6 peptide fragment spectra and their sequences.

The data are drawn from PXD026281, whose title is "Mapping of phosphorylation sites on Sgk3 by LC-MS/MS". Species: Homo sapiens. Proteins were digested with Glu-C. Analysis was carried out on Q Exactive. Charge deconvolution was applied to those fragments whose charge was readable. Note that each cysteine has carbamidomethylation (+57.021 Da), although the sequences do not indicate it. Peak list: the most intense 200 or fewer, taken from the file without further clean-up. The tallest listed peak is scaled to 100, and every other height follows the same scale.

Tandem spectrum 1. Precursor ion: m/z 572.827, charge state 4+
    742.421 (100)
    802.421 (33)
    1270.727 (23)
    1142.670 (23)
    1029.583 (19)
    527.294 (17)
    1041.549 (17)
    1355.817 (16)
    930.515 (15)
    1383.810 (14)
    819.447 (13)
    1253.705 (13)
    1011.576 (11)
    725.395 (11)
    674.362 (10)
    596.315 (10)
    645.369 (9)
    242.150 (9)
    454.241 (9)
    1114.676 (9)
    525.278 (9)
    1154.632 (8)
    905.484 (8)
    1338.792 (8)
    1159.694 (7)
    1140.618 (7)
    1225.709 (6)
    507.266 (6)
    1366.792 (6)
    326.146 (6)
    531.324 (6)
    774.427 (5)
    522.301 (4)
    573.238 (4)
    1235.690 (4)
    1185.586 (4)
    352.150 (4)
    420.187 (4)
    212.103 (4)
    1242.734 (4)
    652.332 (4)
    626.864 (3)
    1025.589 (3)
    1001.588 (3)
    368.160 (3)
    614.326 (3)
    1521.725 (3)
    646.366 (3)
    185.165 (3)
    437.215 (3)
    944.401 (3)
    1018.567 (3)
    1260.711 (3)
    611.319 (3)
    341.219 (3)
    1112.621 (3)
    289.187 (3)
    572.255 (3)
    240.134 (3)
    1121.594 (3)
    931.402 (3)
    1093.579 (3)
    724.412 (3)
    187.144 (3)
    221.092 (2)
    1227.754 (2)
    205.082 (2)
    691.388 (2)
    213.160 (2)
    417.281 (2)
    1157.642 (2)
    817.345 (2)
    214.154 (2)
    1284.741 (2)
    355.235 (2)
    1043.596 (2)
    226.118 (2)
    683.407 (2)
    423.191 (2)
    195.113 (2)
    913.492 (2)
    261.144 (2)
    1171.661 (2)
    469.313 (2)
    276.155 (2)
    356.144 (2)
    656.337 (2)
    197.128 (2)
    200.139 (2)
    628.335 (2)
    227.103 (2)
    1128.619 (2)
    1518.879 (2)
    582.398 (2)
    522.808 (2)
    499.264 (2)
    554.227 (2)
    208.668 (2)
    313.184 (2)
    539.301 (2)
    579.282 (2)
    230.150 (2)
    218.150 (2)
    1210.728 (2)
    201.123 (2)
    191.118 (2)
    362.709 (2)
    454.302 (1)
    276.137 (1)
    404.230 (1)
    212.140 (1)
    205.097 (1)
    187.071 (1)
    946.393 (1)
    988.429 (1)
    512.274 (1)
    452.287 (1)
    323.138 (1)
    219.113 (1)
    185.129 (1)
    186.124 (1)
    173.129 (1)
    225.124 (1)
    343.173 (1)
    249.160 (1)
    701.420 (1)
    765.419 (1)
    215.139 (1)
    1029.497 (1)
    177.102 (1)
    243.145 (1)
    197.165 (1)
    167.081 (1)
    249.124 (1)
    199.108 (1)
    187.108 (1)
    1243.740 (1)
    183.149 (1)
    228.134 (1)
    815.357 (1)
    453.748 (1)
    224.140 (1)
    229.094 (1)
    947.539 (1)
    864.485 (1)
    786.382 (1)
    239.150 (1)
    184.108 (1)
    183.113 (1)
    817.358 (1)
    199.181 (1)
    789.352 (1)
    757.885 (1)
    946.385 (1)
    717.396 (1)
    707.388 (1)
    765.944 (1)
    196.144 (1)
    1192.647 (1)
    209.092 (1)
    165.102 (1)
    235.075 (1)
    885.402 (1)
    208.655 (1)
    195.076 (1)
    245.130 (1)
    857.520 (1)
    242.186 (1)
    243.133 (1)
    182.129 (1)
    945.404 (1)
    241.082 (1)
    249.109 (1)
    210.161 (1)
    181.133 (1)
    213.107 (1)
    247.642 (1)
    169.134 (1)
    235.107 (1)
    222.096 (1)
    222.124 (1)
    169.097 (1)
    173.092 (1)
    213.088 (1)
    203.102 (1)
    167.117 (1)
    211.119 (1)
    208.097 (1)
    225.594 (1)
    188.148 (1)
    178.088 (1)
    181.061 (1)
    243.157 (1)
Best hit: LARADFQKVLQLYPNNKAAK
Reliability: high
Peak annotations:
167.117 → b2-H2O
184.108 → int. PN-CO
185.129 → b2
185.165 → int. VL-CO
187.071 → int. AD
200.139 → y2-H2O
201.123 → y2-NH3
212.103 → int. PN
213.107 → int. PN iso1
213.160 → int. VL
214.154 → int. LQ-CO
218.150 → y2
229.094 → int. NN
242.150 → int. LQ
243.145 → int. NK
289.187 → y3
326.146 → int. PNN
341.219 → int. VLQ
343.173 → int. RAD
355.235 → int. LQL
404.230 → int. FQK
417.281 → y4
454.241 → int. PNNK
454.302 → int. VLQL
469.313 → int. QKVL
525.278 → int. PNNKA
527.294 → b5
531.324 → y5
596.315 → int. PNNKAA
626.864 → b11-H2O²⁺
628.335 → y6-NH3
645.369 → y6
646.366 → a6
674.362 → b6
683.407 → b12-H2O²⁺
725.395 → y7-NH3
742.421 → y7
774.427 → a7
802.421 → b7
905.484 → y8
913.492 → b8-NH3
930.515 → b8
1001.588 → a9
1011.576 → b9-H2O
1018.567 → y9
1029.583 → b9
1114.676 → a10
1142.670 → b10
1242.734 → a11
1243.740 → a11 iso1
1253.705 → b11-NH3
1270.727 → b11
1355.817 → a12
1366.792 → b12-NH3
1383.810 → b12

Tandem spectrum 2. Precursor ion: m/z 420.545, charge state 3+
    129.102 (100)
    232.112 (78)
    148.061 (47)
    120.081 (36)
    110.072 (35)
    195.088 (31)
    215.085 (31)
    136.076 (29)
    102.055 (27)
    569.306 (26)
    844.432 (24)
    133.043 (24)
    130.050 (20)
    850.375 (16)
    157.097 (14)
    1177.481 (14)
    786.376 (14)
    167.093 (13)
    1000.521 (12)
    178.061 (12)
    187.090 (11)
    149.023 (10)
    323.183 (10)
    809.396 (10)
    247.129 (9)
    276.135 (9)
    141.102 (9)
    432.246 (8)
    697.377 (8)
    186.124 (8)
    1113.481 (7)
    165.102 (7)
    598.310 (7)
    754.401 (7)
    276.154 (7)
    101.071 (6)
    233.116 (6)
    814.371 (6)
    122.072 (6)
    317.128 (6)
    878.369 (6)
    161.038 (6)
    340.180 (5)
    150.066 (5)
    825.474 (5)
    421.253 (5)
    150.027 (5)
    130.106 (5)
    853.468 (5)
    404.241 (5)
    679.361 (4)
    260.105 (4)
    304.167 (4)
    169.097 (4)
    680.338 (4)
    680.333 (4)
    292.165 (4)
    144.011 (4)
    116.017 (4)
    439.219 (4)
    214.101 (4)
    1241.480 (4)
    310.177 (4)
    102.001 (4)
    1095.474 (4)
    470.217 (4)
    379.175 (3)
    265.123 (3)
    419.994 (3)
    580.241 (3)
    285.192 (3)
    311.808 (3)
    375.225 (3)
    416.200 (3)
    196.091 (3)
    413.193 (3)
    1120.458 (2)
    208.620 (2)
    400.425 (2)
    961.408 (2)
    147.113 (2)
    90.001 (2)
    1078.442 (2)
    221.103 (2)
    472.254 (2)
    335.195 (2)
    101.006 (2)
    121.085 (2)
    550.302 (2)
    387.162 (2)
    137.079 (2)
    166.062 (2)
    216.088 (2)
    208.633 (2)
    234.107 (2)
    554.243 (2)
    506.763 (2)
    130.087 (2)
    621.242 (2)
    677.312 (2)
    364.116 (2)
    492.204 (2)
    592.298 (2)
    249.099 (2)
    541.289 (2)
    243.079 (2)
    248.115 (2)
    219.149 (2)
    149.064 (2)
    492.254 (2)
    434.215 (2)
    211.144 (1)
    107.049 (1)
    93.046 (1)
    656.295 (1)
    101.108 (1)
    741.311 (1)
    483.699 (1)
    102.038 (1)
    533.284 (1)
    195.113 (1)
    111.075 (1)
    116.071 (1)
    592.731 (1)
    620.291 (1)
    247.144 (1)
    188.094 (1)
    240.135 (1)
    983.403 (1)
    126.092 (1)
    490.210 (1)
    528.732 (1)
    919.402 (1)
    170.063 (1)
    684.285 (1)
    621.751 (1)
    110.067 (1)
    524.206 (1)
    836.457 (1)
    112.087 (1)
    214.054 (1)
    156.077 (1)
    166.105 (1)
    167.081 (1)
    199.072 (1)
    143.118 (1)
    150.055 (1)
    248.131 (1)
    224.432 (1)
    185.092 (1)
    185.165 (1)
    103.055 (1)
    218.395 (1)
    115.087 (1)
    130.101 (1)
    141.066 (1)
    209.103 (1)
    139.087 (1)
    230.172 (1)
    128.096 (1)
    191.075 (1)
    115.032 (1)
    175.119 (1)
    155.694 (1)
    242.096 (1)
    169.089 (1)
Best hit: CVGVFQHGKVE
Reliability: high
Peak annotations:
101.071 → imm(Q)
101.108 → imm(K)
102.055 → imm(E)
110.072 → imm(H)
111.075 → imm(H) iso1
120.081 → imm(F)
121.085 → imm(F) iso1
130.050 → y1-H2O
133.043 → a1
148.061 → y1
149.064 → y1 iso1
232.112 → a2
233.116 → a2 iso1
242.096 → b2-H2O
247.129 → y2
248.131 → y2 iso1
260.105 → b2
276.154 → y5-H2O²⁺
285.192 → int. GKV
304.167 → int. GVF
317.128 → b3
323.183 → int. HGK
340.180 → y6-H2O²⁺
375.225 → y3
413.193 → int. FQH
416.200 → b4
432.246 → y4
470.217 → int. FQHG
472.254 → y8²⁺
492.254 → y9-NH3²⁺
541.289 → y10-H2O²⁺
550.302 → y10²⁺
569.306 → y5
680.338 → y6-NH3
844.432 → y7
1000.521 → y9

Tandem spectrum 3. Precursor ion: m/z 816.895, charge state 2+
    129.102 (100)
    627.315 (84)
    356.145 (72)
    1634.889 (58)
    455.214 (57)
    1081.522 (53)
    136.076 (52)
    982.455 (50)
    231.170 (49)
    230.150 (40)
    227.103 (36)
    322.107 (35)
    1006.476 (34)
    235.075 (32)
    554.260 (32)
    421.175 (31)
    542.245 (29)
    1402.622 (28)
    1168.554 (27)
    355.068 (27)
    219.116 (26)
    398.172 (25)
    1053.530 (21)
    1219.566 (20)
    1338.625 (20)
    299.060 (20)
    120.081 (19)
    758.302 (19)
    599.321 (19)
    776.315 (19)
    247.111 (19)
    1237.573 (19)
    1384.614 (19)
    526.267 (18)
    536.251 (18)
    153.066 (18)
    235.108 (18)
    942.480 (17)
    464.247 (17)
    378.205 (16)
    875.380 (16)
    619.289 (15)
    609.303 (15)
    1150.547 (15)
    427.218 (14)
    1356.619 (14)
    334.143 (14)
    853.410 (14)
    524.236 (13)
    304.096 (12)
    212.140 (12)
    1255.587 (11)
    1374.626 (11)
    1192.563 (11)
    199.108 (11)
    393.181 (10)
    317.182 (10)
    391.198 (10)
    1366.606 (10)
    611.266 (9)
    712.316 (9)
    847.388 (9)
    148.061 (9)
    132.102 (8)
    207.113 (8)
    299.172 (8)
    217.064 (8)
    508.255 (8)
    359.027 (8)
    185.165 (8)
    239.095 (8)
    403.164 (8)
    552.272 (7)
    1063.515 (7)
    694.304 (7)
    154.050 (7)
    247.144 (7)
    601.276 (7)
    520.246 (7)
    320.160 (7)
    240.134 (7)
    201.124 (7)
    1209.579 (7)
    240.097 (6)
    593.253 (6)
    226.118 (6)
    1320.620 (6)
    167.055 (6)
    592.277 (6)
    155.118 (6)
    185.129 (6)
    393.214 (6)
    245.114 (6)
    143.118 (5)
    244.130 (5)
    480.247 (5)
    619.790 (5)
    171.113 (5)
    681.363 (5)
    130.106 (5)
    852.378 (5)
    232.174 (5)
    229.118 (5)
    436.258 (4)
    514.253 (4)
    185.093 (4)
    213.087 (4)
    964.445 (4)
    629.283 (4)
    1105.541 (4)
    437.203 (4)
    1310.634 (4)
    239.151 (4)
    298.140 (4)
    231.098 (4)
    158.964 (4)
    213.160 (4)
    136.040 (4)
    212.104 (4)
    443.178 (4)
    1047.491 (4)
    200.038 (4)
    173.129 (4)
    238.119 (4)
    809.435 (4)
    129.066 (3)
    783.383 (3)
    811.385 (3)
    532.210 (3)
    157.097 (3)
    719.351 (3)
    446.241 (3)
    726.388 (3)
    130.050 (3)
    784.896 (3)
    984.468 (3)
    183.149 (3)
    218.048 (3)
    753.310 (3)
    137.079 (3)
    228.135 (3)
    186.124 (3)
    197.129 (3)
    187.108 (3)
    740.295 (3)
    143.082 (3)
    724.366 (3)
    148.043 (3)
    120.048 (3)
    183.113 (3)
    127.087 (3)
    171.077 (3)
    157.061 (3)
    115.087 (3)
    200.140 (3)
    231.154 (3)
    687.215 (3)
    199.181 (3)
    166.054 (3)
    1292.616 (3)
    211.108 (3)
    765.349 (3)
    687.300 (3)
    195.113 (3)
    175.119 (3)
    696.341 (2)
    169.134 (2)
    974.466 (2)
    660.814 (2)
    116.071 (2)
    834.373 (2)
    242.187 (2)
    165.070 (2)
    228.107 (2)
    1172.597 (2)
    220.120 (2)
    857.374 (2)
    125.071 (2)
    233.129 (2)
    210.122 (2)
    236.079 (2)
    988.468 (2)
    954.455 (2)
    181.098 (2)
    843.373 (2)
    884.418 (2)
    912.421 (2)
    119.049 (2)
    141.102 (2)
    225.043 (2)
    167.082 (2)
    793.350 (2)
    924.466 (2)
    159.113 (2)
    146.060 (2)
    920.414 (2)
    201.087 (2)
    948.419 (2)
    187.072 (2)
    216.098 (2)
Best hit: TKSFYPEEVSSM(ox)VL
Reliability: high
Peak annotations:
120.081 → imm(F)
132.102 → y1
136.076 → imm(Y)
137.079 → imm(Y) iso1
212.140 → b2-H2O
213.160 → y2-H2O
230.150 → b2
231.154 → b2 iso1
231.170 → y2
232.174 → y2 iso1
299.172 → b3-H2O
304.096 → int. SSM(ox)-H2O
317.182 → b3
322.107 → int. SSM(ox)
334.143 → int. SM(ox)V
356.145 → int. PEE
378.205 → y3
398.172 → int. SFY
421.175 → int. VSSM(ox)
436.258 → a4
446.241 → b4-H2O
455.214 → int. PEEV
464.247 → b4
526.267 → int. KSFY
542.245 → int. PEEVS
552.272 → y5
599.321 → a5
609.303 → b5-H2O
619.289 → b11-H2O²⁺
619.790 → b11-H2O²⁺ iso1
627.315 → b5
629.283 → int. PEEVSS
724.366 → b6
784.896 → prec-CH4SO²⁺
853.410 → b7
942.480 → y9-CH4SO
954.455 → a8
964.445 → b8-H2O
982.455 → b8
988.468 → y9-H2O
1006.476 → y9
1053.530 → a9
1063.515 → b9-H2O
1081.522 → b9
1105.541 → y10-CH4SO
1150.547 → b10-H2O
1168.554 → b10
1237.573 → b11-H2O
1255.587 → b11
1338.625 → b12-CH4SO
1374.626 → a12
1384.614 → b12-H2O
1402.622 → b12

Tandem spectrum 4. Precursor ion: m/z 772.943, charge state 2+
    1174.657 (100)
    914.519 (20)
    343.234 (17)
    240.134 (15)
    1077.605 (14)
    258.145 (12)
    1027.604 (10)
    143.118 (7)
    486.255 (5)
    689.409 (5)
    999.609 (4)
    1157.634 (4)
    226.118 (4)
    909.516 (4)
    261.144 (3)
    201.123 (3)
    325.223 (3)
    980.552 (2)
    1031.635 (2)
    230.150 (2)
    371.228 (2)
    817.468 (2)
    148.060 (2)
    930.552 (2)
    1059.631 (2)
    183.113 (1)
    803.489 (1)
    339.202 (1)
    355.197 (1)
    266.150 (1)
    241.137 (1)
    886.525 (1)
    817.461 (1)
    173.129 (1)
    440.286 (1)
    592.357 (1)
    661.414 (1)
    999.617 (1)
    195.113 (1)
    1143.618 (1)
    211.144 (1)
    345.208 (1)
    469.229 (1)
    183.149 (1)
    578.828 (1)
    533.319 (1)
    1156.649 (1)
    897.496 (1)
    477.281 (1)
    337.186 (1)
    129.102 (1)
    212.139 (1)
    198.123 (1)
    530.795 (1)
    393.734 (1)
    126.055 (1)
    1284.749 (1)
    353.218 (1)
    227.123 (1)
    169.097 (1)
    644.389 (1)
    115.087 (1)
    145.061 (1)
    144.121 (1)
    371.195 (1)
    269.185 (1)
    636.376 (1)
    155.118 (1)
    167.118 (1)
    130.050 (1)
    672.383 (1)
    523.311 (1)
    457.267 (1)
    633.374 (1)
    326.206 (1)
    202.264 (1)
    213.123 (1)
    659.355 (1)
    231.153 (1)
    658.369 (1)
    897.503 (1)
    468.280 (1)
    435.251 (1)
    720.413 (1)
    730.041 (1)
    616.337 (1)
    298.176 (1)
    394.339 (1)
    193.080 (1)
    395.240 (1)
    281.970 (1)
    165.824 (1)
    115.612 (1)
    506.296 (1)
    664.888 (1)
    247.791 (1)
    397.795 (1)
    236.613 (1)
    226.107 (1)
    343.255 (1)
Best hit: LSGIPPAPR(me)GVPQIE
Reliability: fairly high
Peak annotations:
130.050 → y1-H2O
145.061 → int. SG
148.060 → y1
167.118 → int. PP-CO
169.097 → int. PA
173.129 → a2
183.113 → b2-H2O
183.149 → int. IP-CO
195.113 → int. PP
198.123 → int. PQ-CO
201.123 → b2
211.144 → int. IP
226.118 → int. PQ
227.123 → int. PQ iso1
230.150 → a3
231.153 → a3 iso1
240.134 → b3-H2O
241.137 → b3-H2O iso1
258.145 → b3
261.144 → y2
266.150 → int. PPA
339.202 → int. PQI
343.234 → a4
353.218 → b4-H2O
355.197 → int. SGIP
371.195 → y3-H2O
371.228 → b4
440.286 → a5
468.280 → b5
469.229 → y4-NH3
486.255 → y4
530.795 → y10-NH3²⁺
533.319 → int. PPAPR(me)
578.828 → y11-H2O²⁺
592.357 → int. PAPR(me)GV
636.376 → b7
909.516 → y8
980.552 → y9
1031.635 → a11
1059.631 → b11
1077.605 → y10
1156.649 → y11-H2O
1157.634 → y11-NH3
1174.657 → y11
1284.749 → b13

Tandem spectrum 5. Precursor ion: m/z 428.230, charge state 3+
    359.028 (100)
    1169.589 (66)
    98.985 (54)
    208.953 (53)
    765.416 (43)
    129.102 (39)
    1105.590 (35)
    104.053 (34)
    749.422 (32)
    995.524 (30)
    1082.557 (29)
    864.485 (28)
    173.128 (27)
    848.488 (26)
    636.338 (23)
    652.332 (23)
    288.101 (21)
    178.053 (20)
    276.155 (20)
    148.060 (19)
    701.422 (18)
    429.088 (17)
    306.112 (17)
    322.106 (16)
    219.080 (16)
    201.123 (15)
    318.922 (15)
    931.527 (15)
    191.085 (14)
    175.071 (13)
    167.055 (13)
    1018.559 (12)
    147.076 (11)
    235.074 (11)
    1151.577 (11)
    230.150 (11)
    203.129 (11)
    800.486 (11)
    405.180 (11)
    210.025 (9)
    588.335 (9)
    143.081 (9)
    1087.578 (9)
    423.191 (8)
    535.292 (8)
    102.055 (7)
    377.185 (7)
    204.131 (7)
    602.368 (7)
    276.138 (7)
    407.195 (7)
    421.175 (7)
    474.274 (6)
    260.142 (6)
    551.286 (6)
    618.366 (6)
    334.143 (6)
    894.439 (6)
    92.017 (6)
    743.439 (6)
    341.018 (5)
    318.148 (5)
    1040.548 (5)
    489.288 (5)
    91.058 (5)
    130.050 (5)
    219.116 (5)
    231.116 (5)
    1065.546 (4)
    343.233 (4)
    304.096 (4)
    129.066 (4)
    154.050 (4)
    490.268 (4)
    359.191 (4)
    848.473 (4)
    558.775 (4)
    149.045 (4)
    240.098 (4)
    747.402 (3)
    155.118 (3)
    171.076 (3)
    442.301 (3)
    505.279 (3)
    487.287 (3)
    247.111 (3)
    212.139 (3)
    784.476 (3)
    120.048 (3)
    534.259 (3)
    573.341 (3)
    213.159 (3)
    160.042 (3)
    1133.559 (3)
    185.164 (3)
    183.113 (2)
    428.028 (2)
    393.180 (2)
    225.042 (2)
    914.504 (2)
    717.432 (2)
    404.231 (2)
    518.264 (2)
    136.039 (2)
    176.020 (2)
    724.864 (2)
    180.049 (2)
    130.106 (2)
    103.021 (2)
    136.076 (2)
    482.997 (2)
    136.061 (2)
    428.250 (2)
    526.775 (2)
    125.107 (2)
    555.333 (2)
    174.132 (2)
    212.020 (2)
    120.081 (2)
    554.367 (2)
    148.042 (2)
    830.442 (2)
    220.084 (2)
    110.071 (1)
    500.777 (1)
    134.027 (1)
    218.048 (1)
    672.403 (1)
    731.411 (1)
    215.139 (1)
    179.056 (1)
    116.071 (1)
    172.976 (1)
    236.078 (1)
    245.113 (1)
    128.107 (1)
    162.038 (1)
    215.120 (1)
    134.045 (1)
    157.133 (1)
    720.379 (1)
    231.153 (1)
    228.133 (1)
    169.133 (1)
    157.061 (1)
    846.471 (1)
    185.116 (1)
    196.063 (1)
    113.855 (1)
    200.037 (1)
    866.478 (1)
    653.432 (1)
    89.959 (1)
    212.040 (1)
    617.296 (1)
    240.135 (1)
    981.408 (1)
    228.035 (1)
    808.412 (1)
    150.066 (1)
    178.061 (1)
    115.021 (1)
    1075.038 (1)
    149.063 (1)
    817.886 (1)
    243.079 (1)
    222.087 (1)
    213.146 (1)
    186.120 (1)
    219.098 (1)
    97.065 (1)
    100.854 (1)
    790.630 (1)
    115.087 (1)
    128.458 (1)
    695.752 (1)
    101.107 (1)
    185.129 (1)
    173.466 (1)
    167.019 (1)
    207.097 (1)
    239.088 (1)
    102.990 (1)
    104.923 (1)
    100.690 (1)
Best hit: ISSMVLTKM(ox)KE
Reliability: high
Peak annotations:
101.107 → imm(K)
102.055 → imm(E)
104.053 → imm(M)
130.050 → y1-H2O
148.060 → y1
149.063 → y1 iso1
173.128 → a2
174.132 → a2 iso1
183.113 → b2-H2O
201.123 → b2
276.155 → y2
288.101 → int. SSM-H2O
306.112 → int. SSM
318.148 → int. SMV
343.233 → int. LTK
359.191 → y3-CH4SO
377.185 → int. TKM(ox)
404.231 → int. KM(ox)K
405.180 → y3-H2O
423.191 → y3
442.301 → int. VLTK
487.287 → y4-CH4SO
490.268 → a5
505.279 → int. TKM(ox)K
518.264 → b5
534.259 → y4-NH3
551.286 → y4
588.335 → y5-CH4SO
652.332 → y5
701.422 → y6-CH4SO
747.402 → y6-H2O
765.416 → y6
800.486 → y7-CH4SO
846.471 → y7-H2O
864.485 → y7
931.527 → y8-CH4SO
995.524 → y8
1018.559 → y9-CH4SO
1082.557 → y9
1105.590 → y10-CH4SO
1151.577 → y10-H2O
1169.589 → y10

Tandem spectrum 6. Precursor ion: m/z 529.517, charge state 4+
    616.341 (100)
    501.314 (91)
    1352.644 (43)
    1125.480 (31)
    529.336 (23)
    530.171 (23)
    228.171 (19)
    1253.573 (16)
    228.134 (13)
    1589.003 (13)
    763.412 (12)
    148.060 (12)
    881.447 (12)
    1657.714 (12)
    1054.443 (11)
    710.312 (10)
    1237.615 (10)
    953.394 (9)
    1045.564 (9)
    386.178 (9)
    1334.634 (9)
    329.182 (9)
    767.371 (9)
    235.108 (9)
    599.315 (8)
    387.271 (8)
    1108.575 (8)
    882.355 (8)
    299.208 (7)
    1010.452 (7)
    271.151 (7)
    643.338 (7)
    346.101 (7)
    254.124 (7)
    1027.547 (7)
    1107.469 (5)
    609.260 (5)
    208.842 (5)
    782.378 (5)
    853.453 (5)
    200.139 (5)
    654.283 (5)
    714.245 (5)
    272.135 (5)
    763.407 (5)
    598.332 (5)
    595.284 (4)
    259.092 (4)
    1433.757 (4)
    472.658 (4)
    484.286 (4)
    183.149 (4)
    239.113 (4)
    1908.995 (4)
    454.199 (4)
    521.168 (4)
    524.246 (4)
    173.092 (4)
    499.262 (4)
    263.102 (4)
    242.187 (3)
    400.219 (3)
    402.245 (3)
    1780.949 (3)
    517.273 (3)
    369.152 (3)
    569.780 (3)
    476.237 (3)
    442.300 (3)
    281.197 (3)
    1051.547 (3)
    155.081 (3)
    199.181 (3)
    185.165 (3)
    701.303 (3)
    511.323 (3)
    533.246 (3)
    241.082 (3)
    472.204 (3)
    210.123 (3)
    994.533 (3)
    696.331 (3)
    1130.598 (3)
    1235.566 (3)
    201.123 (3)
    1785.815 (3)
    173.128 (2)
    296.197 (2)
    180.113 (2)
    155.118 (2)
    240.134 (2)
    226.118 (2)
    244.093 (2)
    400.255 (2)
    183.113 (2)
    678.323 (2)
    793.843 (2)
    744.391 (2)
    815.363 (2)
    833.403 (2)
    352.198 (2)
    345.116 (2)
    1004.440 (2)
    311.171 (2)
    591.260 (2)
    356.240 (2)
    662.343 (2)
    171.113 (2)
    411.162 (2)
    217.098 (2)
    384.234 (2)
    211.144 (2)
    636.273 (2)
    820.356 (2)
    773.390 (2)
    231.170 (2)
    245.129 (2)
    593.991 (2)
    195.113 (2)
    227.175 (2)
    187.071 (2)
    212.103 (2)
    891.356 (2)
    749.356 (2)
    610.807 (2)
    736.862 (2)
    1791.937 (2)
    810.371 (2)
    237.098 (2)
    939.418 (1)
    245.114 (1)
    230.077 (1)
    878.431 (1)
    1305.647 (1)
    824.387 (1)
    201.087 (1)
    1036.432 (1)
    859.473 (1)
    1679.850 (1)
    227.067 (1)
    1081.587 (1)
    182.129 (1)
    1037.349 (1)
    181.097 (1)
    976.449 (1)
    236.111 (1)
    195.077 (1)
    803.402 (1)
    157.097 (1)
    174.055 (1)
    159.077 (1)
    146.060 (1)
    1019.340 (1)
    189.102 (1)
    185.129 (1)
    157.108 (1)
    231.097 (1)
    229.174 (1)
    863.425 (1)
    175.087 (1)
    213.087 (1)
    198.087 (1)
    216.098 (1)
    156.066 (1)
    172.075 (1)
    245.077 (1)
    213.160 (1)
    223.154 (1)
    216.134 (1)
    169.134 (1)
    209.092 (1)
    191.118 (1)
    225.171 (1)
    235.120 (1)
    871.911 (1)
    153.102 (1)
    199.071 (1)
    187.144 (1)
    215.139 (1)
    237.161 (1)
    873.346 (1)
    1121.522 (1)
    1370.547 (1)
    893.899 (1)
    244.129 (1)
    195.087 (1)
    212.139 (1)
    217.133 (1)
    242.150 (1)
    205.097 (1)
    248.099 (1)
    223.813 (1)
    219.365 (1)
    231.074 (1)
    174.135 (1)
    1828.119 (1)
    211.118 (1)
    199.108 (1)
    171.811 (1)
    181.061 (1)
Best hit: VKATAGDTHLGGEDFDNRLV
Reliability: high
Peak annotations:
155.081 → int. AT-H2O
159.077 → int. GE-CO
171.113 → int. LG
173.092 → int. AT
187.071 → int. GE
200.139 → int. KA
211.118 → int. TH-CO
211.144 → b2-NH3
213.160 → y2-H2O
226.118 → int. ATA-H2O
227.067 → int. ED-H2O
228.134 → int. LGG
228.171 → b2
229.174 → b2 iso1
230.077 → int. DN
231.170 → y2
235.108 → int. DF-CO
236.111 → int. DF-CO iso1
239.113 → int. TH
244.093 → int. AGD
244.129 → int. ATA
245.077 → int. ED
263.102 → int. DF
271.151 → int. NR
281.197 → b3-H2O
299.208 → b3
352.198 → int. THL
384.234 → int. NRL
386.178 → int. DNR
387.271 → y3
400.255 → b4
411.162 → int. GDTH
484.286 → y4-NH3
499.262 → int. DNRL
501.314 → y4
517.273 → b11-H2O²⁺
524.246 → y9-NH3²⁺
533.246 → int. FDNR
598.332 → y5-H2O
599.315 → y5-NH3
616.341 → y5
643.338 → b7
736.862 → y13²⁺
744.391 → b8
763.412 → y6
853.453 → a9
878.431 → y7
881.447 → b9
994.533 → b10
1051.547 → b11
1108.575 → b12
1121.522 → y10
1237.615 → b13
1334.634 → b14-H2O
1352.644 → b14